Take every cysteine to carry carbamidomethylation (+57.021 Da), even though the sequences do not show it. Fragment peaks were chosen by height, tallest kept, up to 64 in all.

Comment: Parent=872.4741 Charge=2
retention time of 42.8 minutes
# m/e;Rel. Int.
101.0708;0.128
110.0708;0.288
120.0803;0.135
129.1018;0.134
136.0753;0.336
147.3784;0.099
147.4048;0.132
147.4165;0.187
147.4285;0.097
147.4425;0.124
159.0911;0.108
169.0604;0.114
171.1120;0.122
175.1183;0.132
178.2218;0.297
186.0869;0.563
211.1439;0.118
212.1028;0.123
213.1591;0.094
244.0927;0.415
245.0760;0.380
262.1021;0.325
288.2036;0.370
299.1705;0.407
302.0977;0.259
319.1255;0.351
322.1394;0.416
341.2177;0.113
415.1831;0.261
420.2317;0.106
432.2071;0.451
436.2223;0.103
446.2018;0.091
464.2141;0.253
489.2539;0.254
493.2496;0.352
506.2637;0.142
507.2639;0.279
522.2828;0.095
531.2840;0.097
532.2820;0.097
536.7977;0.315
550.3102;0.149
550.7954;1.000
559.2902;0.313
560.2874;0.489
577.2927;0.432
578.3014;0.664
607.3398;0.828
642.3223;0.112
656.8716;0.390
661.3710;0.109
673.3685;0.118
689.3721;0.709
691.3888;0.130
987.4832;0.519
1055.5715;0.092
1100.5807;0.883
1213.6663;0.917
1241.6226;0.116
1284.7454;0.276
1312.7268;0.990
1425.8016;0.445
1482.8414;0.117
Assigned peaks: 262.10 y2 +QD, 319.13 y3 +G, 432.21 y4 +L, 1055.57 y11, 171.11 b2 +GL, 299.17 b4 +GA, 493.25 b6 +GH, 689.37 b8 +PV, 1100.58 b13, 550.80 b13++, 1213.67 b14 +L, 607.34 b14++, 1312.73 b15 +V, 656.87 b15++, 1425.80 b16 +L, 1482.84 b17 +G, 244.09 y2-H2O, 245.08 y2-NH3, 302.10 y3-NH3, 415.18 y4-NH3, 661.37 a8, 1284.75 a15, 186.09 int(GQ), 213.16 int(LV), 341.22 int(GGIL), 101.07 imm(Q), 110.07 imm(H)
Best candidate: GLGAGHPVPSGGILVLGQD
Assignment confidence: very high, 99%
Lower-ranked matches: none in contention
Modified residues: none
Chemical formula: C77H126N22O24
Intensity explained: 59%
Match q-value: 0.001
Termini: one end was not made by the enzyme
Order not shown by the fragments: G1-L2, G3-A4, G5-H6, P7-V8, P9-I13, Q18-D19

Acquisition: Recorded for this sample: run type: standard; material: synthetic tryptic peptide pool. For these measurements the instrument was Orbitrap Fusion ETD and fragmentation was done by HCD. Origin: chemical peptide synthesis.